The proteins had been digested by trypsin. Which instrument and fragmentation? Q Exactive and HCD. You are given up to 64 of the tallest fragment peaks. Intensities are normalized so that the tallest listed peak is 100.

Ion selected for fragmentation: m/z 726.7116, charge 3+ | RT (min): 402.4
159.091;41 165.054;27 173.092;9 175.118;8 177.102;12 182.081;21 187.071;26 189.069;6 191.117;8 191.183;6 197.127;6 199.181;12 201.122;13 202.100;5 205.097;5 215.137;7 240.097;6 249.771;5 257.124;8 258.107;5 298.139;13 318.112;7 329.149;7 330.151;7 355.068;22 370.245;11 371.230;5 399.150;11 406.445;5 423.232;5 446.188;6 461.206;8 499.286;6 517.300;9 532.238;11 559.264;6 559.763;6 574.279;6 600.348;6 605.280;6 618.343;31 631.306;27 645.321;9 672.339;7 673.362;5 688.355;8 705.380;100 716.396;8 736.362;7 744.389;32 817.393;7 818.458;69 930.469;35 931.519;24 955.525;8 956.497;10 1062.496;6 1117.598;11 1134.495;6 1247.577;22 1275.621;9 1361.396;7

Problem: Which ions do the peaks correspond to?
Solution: y4 (517.300) | y5 +T (618.343) | y6 +S (705.380) | y7 +L (818.458) | y10 +GEI (1117.598) | b5 (574.279) | b6 +A (645.321) | b7 +V (744.389) | b8 +W (930.469) | b11 +MGE (1247.577) | y3-H2O (370.245) | y3-NH3 (371.230) | y4-H2O (499.286) | y6-NH3 (688.355) | a7 (716.396) | internal GE (187.071) | internal MG (189.069) | internal LS (201.122) | internal EQ-H2O (240.097) | internal EQ (258.107) | internal PAE (298.139) | internal MGE (318.112) | internal STEQ (446.188) | internal PAEYA (532.238) | internal PAEYAV (631.306) | immonium W (159.091)

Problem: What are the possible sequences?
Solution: LPAEYAVWMGEILSTEQIK (99%)

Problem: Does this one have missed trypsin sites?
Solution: Missed sites: 0.

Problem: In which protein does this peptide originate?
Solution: Xaa-Pro dipeptidase (TRIADDRAFT_23568, B3RVN9, Trichoplax adhaerens), residues 92 to 110.

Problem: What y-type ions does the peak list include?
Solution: y4, y5, y6, y7 and y10.